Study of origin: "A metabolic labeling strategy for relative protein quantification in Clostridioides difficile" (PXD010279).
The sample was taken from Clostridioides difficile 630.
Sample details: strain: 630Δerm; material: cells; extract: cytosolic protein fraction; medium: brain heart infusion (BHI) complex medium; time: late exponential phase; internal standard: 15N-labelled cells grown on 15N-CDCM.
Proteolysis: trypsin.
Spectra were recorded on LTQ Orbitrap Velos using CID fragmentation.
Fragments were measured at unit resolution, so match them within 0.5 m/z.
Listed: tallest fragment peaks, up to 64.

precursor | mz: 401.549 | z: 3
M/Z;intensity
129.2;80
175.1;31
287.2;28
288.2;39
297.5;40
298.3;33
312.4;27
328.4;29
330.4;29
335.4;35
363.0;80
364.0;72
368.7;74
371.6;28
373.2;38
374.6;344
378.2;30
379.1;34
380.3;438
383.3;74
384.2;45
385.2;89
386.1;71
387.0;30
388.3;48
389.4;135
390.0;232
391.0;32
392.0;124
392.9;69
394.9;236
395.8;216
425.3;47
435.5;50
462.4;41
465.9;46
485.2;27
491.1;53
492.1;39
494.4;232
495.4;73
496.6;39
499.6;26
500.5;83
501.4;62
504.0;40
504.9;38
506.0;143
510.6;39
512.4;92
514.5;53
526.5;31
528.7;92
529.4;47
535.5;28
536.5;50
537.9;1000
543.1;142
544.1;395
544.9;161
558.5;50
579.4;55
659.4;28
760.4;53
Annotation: 175.1 is y1+; 288.2 is y2+; 512.4 is y4+; 659.4 is y5+; 494.4 is y9++; 537.9 is y10++; 544.1 is b6+; 390.0 is b8++; 528.7 is y10-H2O++; 506.0 is b10-H2O++
Suggested sequence: KSGGITM[Oxidation]SHLR
Reliability: almost certain, 99%
Elemental formula: C49H87N17O16S; Monoisotopic mass: 1201.6237 Da; Share of listed intensity explained: 36%; Bonds covered: 7 of 10; From protein: Pyruvate:ferredoxin oxidoreductase (pfo, Q183B6); Protein's organism: Clostridioides difficile; Measured neutral mass: 1201.625 Da; Residues the ladder does not order: G3-T6